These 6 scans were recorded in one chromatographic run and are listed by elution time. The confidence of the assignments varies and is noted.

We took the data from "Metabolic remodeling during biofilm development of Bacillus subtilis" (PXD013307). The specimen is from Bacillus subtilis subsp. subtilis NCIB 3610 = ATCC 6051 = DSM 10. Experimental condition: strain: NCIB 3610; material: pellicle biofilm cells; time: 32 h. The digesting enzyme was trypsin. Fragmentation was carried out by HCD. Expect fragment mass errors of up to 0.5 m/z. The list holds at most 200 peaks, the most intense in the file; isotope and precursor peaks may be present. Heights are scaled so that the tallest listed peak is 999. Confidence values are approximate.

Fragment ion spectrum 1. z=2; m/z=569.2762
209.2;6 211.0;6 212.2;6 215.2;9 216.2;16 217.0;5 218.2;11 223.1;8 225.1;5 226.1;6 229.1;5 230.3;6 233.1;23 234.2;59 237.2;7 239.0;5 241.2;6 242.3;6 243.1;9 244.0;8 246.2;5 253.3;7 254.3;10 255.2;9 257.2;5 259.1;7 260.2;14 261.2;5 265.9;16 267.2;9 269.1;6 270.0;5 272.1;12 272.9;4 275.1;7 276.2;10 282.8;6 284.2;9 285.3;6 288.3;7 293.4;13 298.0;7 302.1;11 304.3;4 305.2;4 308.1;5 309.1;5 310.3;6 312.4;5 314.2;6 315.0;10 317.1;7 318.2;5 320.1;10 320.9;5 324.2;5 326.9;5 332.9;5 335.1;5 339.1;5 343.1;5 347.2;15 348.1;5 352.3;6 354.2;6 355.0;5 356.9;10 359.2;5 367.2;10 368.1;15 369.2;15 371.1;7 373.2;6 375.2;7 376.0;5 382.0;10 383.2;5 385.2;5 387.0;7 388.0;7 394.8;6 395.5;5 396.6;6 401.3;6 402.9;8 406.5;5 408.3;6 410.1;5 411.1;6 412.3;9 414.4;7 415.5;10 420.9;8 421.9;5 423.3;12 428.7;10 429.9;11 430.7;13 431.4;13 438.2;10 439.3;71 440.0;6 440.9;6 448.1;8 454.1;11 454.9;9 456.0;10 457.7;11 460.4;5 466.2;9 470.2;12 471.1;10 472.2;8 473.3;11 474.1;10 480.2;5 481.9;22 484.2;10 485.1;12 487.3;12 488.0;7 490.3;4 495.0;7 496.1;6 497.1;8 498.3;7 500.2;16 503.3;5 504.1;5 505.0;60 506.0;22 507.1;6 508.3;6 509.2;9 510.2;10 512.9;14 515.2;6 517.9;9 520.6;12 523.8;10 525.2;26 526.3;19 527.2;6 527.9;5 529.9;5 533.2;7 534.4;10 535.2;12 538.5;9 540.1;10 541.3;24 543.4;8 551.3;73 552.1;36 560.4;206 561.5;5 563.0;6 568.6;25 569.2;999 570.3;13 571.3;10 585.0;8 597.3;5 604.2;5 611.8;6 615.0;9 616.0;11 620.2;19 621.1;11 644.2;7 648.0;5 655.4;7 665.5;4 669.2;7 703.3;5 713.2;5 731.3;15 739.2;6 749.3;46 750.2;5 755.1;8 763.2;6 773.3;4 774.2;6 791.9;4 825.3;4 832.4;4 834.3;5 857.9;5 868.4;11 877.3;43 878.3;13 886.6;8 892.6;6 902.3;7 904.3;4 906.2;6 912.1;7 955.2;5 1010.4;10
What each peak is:
* 234.2 = y2 +SK
* 347.2 = y3 +L
* 620.2 = y6 +DGT
* 749.3 = y7 +E
* 877.3 = y8 +K
* 439.3 = y8 2+
* 904.3 = b8
* 233.1 = a2
* 560.4 = parent-H2O 2+
* 750.2 = y7 M+1
* 878.3 = y8 M+1
Sequence: EMKEDGTLSK
Probability correct: 0.95
Mass error: -0.4 ppm; Taxon: Bacillus subtilis

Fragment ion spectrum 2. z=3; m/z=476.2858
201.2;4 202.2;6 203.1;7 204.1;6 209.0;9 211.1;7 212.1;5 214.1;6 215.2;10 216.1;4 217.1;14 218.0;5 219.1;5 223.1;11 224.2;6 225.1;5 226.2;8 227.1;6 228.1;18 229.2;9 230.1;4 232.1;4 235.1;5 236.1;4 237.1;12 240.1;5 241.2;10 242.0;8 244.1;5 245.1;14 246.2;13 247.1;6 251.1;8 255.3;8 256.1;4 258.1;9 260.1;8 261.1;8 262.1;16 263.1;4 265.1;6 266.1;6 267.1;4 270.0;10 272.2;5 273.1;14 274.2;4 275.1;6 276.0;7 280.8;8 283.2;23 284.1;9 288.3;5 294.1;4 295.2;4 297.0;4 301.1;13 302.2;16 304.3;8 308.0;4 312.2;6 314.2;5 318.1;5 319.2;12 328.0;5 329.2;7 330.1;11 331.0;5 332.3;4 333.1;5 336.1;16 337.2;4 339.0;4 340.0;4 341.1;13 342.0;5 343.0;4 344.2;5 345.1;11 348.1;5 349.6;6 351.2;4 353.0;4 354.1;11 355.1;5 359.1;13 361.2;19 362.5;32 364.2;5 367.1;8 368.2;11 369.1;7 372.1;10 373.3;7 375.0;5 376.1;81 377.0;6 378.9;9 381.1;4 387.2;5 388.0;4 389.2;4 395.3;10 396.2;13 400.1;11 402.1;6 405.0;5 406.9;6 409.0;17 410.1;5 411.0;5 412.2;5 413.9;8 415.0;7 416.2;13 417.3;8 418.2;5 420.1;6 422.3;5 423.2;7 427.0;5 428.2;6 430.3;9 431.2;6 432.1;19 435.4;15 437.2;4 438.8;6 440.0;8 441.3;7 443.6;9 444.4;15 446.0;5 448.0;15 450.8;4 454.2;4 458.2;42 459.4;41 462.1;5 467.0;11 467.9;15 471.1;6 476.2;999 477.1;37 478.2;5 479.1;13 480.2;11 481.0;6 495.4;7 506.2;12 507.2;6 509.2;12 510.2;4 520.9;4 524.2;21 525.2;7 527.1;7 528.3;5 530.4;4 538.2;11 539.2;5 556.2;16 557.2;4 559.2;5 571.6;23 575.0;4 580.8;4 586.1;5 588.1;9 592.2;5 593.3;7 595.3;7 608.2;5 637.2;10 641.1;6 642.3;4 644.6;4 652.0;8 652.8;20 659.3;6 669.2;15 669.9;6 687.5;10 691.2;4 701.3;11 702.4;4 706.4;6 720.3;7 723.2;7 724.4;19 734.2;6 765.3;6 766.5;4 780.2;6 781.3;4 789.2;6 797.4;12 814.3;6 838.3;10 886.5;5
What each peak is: no assignments
Sequence: no confident match

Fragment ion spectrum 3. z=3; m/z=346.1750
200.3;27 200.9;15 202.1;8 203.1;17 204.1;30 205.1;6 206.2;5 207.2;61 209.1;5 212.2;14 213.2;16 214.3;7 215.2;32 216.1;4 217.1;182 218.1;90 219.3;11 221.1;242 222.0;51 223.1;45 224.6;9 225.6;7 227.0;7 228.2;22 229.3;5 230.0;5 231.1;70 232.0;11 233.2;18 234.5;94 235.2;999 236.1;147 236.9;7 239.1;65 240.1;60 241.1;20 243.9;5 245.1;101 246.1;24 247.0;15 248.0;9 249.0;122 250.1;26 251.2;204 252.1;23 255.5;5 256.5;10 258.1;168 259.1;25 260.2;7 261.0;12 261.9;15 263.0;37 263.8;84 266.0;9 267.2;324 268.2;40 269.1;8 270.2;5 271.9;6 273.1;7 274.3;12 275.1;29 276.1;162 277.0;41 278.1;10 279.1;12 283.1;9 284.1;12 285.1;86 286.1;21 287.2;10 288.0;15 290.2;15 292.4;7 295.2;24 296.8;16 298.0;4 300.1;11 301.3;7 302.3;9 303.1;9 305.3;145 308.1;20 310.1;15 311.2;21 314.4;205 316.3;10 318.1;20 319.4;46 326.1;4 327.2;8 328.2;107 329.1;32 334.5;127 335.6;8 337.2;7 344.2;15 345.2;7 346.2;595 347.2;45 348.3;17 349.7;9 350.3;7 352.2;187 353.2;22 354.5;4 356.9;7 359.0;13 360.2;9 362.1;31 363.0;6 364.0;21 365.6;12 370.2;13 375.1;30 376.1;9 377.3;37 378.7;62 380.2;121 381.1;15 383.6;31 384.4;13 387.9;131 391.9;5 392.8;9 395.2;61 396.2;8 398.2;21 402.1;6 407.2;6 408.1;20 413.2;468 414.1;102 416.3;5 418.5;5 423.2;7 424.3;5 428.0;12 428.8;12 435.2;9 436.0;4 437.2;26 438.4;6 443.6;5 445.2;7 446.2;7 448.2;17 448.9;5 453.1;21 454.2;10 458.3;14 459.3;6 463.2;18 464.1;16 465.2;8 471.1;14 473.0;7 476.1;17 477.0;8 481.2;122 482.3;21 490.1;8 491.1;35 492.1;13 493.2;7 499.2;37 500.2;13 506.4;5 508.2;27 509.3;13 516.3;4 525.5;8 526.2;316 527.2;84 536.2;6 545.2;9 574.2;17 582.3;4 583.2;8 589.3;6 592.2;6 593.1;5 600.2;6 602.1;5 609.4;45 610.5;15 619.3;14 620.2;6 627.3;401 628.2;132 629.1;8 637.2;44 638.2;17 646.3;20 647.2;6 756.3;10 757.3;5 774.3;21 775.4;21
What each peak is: no assignments
Sequence: unidentified

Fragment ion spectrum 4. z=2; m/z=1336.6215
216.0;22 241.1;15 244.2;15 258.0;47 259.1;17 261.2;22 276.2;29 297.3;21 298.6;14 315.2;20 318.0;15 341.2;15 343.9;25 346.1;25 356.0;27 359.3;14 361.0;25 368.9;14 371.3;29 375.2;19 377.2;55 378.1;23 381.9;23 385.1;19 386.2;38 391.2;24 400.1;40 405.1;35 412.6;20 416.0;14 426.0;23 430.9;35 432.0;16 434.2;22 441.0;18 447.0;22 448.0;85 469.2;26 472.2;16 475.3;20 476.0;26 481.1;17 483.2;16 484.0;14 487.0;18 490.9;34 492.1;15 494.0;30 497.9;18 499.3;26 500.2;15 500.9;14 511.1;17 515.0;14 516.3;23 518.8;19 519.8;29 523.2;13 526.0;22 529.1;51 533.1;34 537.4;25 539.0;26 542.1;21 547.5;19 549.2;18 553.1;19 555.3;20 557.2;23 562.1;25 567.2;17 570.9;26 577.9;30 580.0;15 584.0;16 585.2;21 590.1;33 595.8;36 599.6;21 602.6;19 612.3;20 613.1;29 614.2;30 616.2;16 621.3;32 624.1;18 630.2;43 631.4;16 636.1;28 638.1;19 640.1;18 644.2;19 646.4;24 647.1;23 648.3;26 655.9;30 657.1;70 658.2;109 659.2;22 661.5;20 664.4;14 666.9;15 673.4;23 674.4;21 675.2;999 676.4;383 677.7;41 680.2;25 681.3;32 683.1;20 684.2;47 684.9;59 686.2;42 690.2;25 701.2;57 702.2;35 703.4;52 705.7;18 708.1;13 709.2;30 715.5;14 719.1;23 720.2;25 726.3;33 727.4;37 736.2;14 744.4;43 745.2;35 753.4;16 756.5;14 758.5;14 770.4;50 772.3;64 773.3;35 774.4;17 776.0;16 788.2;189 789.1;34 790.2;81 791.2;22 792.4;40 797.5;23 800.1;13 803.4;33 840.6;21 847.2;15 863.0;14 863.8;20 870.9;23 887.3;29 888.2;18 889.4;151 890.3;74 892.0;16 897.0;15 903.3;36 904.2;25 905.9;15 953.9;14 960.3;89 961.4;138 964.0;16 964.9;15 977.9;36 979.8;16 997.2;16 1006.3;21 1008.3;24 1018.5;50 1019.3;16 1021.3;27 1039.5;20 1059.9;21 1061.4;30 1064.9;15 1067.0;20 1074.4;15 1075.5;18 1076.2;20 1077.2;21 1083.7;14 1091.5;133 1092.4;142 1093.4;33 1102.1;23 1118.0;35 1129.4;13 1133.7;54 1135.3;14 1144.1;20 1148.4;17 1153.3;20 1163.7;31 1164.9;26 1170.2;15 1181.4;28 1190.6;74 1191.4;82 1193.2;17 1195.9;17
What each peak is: no assignments
Sequence: no reliable match

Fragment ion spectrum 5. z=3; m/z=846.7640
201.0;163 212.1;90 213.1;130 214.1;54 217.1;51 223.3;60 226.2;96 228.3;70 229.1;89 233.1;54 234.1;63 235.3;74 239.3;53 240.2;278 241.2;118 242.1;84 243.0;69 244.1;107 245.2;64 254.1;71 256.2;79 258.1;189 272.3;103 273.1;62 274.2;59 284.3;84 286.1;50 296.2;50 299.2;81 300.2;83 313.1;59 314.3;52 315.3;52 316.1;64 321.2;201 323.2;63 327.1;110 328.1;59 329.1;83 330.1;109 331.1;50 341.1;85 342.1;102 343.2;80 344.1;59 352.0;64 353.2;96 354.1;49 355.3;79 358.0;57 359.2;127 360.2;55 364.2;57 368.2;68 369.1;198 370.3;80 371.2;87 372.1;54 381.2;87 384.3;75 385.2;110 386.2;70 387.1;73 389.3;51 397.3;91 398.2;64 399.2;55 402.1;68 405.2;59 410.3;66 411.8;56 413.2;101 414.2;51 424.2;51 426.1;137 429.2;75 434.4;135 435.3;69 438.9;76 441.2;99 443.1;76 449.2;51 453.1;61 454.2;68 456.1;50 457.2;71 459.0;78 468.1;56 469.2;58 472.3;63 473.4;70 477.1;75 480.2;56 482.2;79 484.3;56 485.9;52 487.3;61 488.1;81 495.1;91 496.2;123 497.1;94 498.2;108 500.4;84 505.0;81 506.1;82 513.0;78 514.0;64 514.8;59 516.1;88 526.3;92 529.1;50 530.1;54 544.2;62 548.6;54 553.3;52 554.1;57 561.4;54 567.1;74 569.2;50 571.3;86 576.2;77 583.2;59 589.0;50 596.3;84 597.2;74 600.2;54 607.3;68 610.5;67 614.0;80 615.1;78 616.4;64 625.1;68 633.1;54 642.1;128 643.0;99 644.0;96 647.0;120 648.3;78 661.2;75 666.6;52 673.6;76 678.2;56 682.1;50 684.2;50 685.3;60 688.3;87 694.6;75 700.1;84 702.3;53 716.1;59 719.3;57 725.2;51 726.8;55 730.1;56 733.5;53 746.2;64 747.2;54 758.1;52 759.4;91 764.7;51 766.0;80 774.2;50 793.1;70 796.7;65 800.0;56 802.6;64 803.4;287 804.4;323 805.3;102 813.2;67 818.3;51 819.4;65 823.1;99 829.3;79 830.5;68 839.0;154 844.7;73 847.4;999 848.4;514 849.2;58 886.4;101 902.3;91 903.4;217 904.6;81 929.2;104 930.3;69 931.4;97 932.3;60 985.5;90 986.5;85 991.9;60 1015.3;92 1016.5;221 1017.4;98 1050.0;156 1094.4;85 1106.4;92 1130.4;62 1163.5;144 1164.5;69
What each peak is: no assignments
Sequence: unassigned

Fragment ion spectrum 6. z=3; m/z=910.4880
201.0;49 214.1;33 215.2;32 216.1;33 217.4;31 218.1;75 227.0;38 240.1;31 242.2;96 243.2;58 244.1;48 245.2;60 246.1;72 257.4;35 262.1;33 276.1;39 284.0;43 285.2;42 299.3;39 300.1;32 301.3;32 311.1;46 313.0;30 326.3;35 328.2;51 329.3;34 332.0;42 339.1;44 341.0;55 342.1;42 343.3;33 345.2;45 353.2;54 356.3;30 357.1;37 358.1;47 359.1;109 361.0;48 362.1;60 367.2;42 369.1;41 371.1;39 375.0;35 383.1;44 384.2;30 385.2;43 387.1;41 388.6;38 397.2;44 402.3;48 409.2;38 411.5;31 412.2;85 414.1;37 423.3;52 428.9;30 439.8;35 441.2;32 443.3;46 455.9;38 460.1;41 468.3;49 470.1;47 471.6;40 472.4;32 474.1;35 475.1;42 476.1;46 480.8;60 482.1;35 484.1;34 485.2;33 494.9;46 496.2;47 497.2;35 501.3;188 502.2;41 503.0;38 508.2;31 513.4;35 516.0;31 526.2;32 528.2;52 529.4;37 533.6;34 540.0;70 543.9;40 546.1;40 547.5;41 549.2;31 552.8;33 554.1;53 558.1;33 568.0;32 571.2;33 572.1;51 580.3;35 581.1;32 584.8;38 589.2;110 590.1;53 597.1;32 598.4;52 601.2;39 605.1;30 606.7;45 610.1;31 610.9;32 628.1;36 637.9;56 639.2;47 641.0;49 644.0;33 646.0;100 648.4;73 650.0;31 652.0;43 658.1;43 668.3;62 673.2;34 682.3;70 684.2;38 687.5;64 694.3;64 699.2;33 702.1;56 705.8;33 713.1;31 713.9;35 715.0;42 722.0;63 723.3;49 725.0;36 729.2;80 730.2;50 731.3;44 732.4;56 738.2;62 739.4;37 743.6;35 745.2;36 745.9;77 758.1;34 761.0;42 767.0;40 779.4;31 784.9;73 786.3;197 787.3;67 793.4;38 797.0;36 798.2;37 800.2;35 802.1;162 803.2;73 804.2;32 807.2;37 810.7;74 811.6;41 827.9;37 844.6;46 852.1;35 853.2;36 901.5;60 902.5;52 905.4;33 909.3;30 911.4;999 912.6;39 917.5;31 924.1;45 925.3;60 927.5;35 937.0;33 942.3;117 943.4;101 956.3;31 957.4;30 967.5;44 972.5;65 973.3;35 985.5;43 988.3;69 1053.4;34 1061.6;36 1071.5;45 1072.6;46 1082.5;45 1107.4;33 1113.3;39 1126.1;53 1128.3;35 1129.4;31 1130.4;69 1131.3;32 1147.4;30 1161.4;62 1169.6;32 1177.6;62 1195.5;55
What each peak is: no assignments
Sequence: no confident match